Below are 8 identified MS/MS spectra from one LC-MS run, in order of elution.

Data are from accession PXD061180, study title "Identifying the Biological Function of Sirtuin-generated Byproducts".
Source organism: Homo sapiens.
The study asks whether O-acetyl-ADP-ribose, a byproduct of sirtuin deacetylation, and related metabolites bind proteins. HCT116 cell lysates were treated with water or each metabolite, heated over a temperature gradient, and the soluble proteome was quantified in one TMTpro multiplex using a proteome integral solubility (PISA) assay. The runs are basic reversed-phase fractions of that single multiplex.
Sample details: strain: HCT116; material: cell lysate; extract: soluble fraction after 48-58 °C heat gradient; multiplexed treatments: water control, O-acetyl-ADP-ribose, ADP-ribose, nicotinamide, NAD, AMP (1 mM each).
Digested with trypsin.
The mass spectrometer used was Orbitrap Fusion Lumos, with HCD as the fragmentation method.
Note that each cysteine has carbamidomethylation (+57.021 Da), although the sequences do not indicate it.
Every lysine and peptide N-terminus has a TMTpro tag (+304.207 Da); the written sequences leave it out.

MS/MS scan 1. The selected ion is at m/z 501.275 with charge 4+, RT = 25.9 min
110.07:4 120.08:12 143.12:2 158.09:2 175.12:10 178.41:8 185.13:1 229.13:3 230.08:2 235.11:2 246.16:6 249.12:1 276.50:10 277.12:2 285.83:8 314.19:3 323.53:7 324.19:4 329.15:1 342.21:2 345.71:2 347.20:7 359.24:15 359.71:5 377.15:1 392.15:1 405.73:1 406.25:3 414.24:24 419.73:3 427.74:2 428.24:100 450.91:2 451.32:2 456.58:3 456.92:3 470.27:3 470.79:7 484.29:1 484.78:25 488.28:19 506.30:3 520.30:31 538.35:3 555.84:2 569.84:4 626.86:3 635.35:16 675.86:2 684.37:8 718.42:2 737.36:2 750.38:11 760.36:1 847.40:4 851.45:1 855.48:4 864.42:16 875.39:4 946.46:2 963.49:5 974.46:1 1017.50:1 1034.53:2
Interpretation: RGEAHLAVNDFELAR (prob. 0.99)
Fragment assignments: 428.24 [b5++], 520.30 [b7++], 484.78 [b6++], 488.28 [y4+], 635.35 [y5+], 864.42 [y7+], 359.24 [y3+], 120.08 [Imm-F], 750.38 [y6+], 175.12 [y1+], 285.83 [b5+++], 684.37 [b10++], 347.20 [b7+++], 323.53 [b6+++], 246.16 [y2+], 963.49 [y8+], 359.71 [b4++], 847.40 [y7-NH3+], 569.84 [b8++], 324.19 [b3++], 110.07 [Imm-H], 855.48 [b5+], 229.13 [y2-NH3+], 470.27 [y4-H2O+], 626.86 [b9++], 419.73 [b5-NH3++], 456.92 [b10+++ M+1], 456.58 [b10+++], 158.09 [y1-NH3+], 230.08 [int. ND], 342.21 [y3-NH3+], 277.12 [int. FE], 675.86 [b10-NH3++], 718.42 [b4+], 946.46 [y8-NH3+], 1034.53 [y9+], 392.15 [int. DFE], 185.13 [int. LA], 1017.50 [y9-NH3+], 377.15 [int. NDF], 249.12 [int. FE-CO], 329.15 [int. VND]

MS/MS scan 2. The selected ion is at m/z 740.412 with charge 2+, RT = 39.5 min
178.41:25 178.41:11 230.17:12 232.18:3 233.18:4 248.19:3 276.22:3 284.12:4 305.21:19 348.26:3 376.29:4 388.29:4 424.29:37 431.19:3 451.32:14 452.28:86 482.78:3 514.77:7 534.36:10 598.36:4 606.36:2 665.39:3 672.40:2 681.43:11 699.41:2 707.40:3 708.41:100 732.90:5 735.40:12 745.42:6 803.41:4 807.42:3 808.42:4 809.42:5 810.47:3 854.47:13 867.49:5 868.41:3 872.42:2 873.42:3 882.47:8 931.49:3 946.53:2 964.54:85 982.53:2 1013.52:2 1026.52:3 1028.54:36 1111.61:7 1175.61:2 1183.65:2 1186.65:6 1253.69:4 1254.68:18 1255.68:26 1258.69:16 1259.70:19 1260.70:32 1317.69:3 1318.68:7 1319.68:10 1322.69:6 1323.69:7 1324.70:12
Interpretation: FPGEFM[+15.9949]K (prob. 0.99)
Fragment assignments: 708.41 [precursor-CH4SO++], 452.28 [b1+], 964.54 [y6-CH4SO+], 424.29 [a1+], 1028.54 [y6+], 305.21 [cleaved tag], 451.32 [y1+], 854.47 [a5+], 735.40 [b4+], 681.43 [y3-CH4SO+], 534.36 [y2-CH4SO+], 882.47 [b5+], 514.77 [y6++], 745.42 [y3+], 867.49 [y5-CH4SO+], 598.36 [y2+], 284.12 [int. PGE], 707.40 [a4+], 482.78 [y6-CH4SO++], 431.19 [int. PGEF], 810.47 [y4-CH4SO+], 931.49 [y5+], 606.36 [b3+]

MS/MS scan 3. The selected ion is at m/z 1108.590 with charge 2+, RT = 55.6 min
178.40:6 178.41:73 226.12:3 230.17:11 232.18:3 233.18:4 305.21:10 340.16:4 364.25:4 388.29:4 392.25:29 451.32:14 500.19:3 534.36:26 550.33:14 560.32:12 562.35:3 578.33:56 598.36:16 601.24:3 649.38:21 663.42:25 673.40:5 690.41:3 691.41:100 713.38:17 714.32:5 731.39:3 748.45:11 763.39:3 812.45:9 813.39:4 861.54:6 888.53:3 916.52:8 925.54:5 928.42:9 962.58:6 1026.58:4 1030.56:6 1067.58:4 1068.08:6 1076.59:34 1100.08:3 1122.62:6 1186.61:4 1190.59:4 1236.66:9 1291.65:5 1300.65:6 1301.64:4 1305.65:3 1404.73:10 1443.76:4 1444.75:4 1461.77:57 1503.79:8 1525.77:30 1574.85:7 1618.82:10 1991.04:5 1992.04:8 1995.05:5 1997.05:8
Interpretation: SWLPQNCTLVDM[+15.9949]K (prob. 0.99)
Fragment assignments: 691.41 [b3+], 1461.77 [y10-CH4SO+], 578.33 [b2+], 1076.59 [precursor-CH4SO++], 1525.77 [y10+], 392.25 [b1+], 534.36 [y2-CH4SO+], 663.42 [a3+], 649.38 [y3-CH4SO+], 713.38 [y3+], 598.36 [y2+], 451.32 [y1+], 550.33 [a2+], 560.32 [b2-H2O+], 748.45 [y4-CH4SO+], 1618.82 [b11+], 1404.73 [b9+], 305.21 [cleaved tag], 1236.66 [y8-CH4SO+], 812.45 [y4+], 1503.79 [b10+], 916.52 [b5+], 1574.85 [y11-CH4SO+], 1300.65 [y8+], 861.54 [y5-CH4SO+], 1122.62 [y7-CH4SO+], 962.58 [y6-CH4SO+], 1030.56 [b6+], 925.54 [y5+], 1291.65 [b8+], 673.40 [b3-H2O+], 714.32 [int. PQNCTL], 364.25 [a1+], 340.16 [int. PQN], 1026.58 [y6+], 1186.61 [y7+], 1190.59 [b7+], 763.39 [y10++], 226.12 [int. PQ], 1100.08 [precursor-NH3++], 601.24 [int. PQNCT], 731.39 [y10-CH4SO++], 500.19 [int. PQNC], 888.53 [a5+]

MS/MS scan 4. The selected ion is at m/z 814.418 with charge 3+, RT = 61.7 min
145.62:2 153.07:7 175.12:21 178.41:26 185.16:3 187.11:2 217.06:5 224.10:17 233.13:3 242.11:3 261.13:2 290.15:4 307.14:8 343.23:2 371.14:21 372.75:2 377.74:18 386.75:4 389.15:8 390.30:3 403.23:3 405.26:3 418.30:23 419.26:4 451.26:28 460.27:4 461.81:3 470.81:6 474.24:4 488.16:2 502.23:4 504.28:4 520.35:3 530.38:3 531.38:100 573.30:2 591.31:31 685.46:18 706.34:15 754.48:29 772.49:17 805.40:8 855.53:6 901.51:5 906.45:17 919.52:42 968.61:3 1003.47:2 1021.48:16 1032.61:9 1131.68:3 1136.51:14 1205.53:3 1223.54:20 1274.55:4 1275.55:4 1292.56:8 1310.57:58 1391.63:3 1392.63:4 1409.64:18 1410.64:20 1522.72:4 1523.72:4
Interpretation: ILPGSM[+15.9949]IVSSDDTVDSTIDR (prob. 0.99)
Fragment assignments: 531.38 [b2+], 1310.57 [y12+], 919.52 [b6+], 591.31 [y5+], 754.48 [b5-H2O+], 418.30 [b1+], 175.12 [y1+], 1410.64 [y13+ M+1], 1223.54 [y11+], 685.46 [b4+], 1409.64 [y13+], 224.10 [int. PGS-H2O], 906.45 [y8+], 772.49 [b5+], 1021.48 [y9+], 706.34 [y6+], 1136.51 [y10+], 1032.61 [b7+], 805.40 [y7+], 389.15 [int. PGSM[+15.9949]], 1292.56 [y12-H2O+], 855.53 [b6-CH4SO+], 901.51 [b6-H2O+], 290.15 [y2+], 504.28 [y4+], 1523.72 [y14+ M+1], 502.23 [y9-H2O++], 1522.72 [y14+], 1392.63 [y13-H2O+ M+1], 233.13 [int. M[+15.9949]I-CO], 390.30 [a1+], 1131.68 [b8+], 968.61 [b7-CH4SO+], 403.23 [y3+], 1391.63 [y13-H2O+], 242.11 [int. PGS], 1205.53 [y11-H2O+], 187.11 [int. VS], 573.30 [y5-H2O+], 1003.47 [y9-H2O+], 261.13 [int. M[+15.9949]I]

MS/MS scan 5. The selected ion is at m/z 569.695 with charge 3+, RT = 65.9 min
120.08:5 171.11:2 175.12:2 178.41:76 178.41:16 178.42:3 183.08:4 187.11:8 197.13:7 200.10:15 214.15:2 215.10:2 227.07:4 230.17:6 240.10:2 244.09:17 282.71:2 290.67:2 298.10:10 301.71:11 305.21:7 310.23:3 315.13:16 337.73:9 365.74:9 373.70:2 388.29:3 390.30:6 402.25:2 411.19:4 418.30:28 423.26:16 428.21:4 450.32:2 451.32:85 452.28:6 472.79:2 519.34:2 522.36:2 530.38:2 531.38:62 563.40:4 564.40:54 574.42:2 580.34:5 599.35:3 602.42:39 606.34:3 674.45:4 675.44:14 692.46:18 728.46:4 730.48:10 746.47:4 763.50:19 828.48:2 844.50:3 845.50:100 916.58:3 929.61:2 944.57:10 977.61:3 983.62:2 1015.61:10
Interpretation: ILAQDVAQLK (prob. 0.99)
Fragment assignments: 845.50 [b5+], 451.32 [y1+], 531.38 [b2+], 564.40 [y2+], 602.42 [b3+], 418.30 [b1+], 763.50 [y4+], 692.46 [y3+], 244.09 [int. QD], 315.13 [int. AQD], 200.10 [int. AQ], 675.44 [y3-NH3+], 730.48 [b4+], 1015.61 [b7+], 944.57 [b6+], 187.11 [int. DV-CO], 305.21 [cleaved tag], 390.30 [a1+], 580.34 [y8-NH3++], 746.47 [y4-NH3+], 674.45 [y3-H2O+], 428.21 [int. LAQD], 916.58 [a6+], 215.10 [int. DV], 171.11 [int. VA], 828.48 [b5-NH3+], 574.42 [a3+], 282.71 [y2++]

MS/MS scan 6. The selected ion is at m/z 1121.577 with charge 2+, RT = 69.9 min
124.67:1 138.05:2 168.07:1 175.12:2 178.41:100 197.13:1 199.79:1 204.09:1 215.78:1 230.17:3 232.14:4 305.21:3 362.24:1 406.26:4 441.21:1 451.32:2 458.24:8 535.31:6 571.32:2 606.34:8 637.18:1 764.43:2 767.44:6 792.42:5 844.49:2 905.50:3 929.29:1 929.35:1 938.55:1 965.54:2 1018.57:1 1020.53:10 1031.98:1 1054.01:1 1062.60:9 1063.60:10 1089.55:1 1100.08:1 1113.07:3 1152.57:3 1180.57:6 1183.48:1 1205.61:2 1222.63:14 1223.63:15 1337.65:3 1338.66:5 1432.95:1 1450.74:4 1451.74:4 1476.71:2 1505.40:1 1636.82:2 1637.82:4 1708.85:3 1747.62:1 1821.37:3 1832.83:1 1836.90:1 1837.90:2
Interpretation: TEAWLDCPPTPVLPEGR (prob. 0.99)
Fragment assignments: 1223.63 [y11+ M+1], 1222.63 [y11+], 1063.60 [y10+ M+1], 1020.53 [b6+], 1062.60 [y10+], 606.34 [b3+], 458.24 [y4+], 1180.57 [b7+], 767.44 [y7+], 535.31 [b2+], 1338.66 [y12+ M+1], 792.42 [b4+], 1451.74 [y13+ M+1], 1450.74 [y13+], 232.14 [y2+], 406.26 [b1+], 305.21 [cleaved tag], 1337.65 [y12+], 905.50 [b5+], 1113.07 [precursor-NH3++], 1152.57 [a7+], 571.32 [y5+], 965.54 [y9+], 764.43 [a4+], 1837.90 [y16+ M+1], 1636.82 [y14+], 175.12 [y1+], 1205.61 [y11-NH3+], 441.21 [y4-NH3+], 1836.90 [y16+]

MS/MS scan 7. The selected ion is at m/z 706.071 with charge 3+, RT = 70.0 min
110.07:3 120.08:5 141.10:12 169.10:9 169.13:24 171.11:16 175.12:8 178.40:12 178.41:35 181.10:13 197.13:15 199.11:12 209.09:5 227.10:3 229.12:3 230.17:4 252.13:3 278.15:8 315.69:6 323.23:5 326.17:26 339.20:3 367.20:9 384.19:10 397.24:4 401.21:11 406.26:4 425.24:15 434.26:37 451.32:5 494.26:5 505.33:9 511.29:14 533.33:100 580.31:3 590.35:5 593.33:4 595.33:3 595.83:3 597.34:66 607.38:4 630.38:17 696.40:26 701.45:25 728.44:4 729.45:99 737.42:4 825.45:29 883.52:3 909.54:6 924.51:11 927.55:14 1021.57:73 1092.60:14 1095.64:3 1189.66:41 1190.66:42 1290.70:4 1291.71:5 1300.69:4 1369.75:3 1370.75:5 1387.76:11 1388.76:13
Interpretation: EVPVPTPAPVEVPVPER (prob. 0.99)
Fragment assignments: 533.33 [b2+], 729.45 [b4+], 1021.57 [y9+], 597.34 [y5+], 1190.66 [y11+ M+1], 1189.66 [y11+], 434.26 [b1+], 825.45 [y7+], 326.17 [int. PVE], 696.40 [y6+], 701.45 [a4+], 169.13 [int. VP-CO], 630.38 [b3+], 171.11 [int. PT-CO], 197.13 [int. VP], 425.24 [int. PVEV], 511.29 [y9++], 927.55 [b6+], 1092.60 [y10+], 181.10 [int. PT-H2O], 1388.76 [y13+ M+1], 199.11 [int. PT], 141.10 [int. PA-CO], 401.21 [y3+], 924.51 [y8+], 1387.76 [y13+], 384.19 [y3-NH3+], 367.20 [int. PTPA], 505.33 [a2+], 169.10 [int. PA], 175.12 [y1+], 909.54 [b6-H2O+], 494.26 [int. PAPVE], 209.09 [int. PE-H2O], 1291.71 [y12+ M+1], 593.33 [int. PAPVEV], 1290.70 [y12+], 406.26 [a1+], 595.83 [y11++ M+1], 580.31 [y5-NH3+], 229.12 [int. VE], 1369.75 [y13-H2O+], 1095.64 [b8+], 595.33 [y11++], 227.10 [int. PE]

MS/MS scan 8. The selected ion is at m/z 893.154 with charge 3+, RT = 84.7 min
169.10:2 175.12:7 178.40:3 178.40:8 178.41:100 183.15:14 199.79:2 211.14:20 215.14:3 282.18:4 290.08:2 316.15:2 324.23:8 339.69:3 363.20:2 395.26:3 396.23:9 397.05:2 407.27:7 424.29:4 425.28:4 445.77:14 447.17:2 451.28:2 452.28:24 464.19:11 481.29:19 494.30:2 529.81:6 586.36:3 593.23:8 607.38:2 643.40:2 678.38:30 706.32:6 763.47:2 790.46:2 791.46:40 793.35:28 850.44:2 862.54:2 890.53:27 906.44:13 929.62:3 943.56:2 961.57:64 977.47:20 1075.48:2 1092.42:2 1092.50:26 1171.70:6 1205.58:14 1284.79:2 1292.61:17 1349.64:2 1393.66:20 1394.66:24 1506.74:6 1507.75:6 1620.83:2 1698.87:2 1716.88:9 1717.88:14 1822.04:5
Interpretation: FPEIVAPLLTSIDAISLECER (prob. 0.99)
Fragment assignments: 961.57 [b6+], 791.46 [b4+], 678.38 [b3+], 793.35 [y6+], 890.53 [b5+], 1092.50 [y9+], 1394.66 [y12+ M+1], 452.28 [b1+], 1393.66 [y12+], 977.47 [y8+], 211.14 [int. PL], 1292.61 [y11+], 1205.58 [y10+], 183.15 [int. PL-CO], 1717.88 [y15+ M+1], 906.44 [y7+], 464.19 [y3+], 1716.88 [y15+], 324.23 [int. PLL], 593.23 [y4+], 175.12 [y1+], 1507.75 [y13+ M+1], 706.32 [y5+], 1506.74 [y13+], 1171.70 [b8+], 425.28 [int. PLLT], 282.18 [int. APL], 424.29 [a1+], 395.26 [int. APLL], 215.14 [int. LT], 1284.79 [b9+], 447.17 [y3-NH3+], 169.10 [int. AP], 316.15 [int. SID], 763.47 [a4+], 1698.87 [y15-H2O+], 1075.48 [y9-NH3+], 943.56 [b6-H2O+], 290.08 [int. EC], 862.54 [a5+]